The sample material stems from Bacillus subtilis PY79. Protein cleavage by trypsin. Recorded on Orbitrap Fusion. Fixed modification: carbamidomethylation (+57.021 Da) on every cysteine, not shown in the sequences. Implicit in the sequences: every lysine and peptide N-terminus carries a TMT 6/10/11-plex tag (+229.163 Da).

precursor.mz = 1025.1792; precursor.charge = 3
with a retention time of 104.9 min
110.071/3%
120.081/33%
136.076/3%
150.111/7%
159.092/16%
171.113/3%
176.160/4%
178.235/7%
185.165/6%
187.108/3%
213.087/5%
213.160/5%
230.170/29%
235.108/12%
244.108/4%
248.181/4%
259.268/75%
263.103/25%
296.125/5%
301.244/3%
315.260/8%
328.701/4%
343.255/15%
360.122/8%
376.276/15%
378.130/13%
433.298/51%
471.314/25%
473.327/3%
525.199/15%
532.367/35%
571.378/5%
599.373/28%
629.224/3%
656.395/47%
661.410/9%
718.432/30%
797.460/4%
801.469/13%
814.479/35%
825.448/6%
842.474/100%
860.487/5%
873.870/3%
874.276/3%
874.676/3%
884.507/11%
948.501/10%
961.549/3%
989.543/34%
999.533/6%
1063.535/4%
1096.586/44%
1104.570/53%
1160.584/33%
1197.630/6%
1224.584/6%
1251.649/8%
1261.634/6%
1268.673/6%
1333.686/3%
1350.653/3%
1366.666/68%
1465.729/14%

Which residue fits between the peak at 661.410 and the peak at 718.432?
A gap of 57.022 fits glycine (G), residue mass 57.021.

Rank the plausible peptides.
#1 IQQGWFDFDVIVATPDM(+15.99)M(+15.99)GEVGK (90%)

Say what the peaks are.
immonium F 120.081 | immonium W 159.092 | internal VA 171.113 | internal VI-CO 185.165 | internal PD 213.087 | internal VI 213.160 | intact tag 230.170 | internal FD-CO 235.108 | internal GW 244.108 | internal FD 263.103 | a1 315.260 | b1 343.255 | internal PDM(+15.99) 360.122 | y1 376.276 | internal DFD 378.130 | y2 433.298 | b2 471.314 | internal FDFD 525.199 | y3 532.367 | a3 571.378 | b3 599.373 | b4 656.395 | y4 661.410 | y5 718.432 | y6-CH4SO 801.469 | a5 814.479 | b5-NH3 825.448 | b5 842.474 | y7-CH4SO 948.501 | a6 961.549 | b6 989.543 | y8-CH4SO 1063.535 | b7 1104.570 | y9-CH4SO 1160.584 | y9 1224.584 | b8 1251.649 | y10-CH4SO 1261.634 | b9 1366.666 | b10 1465.729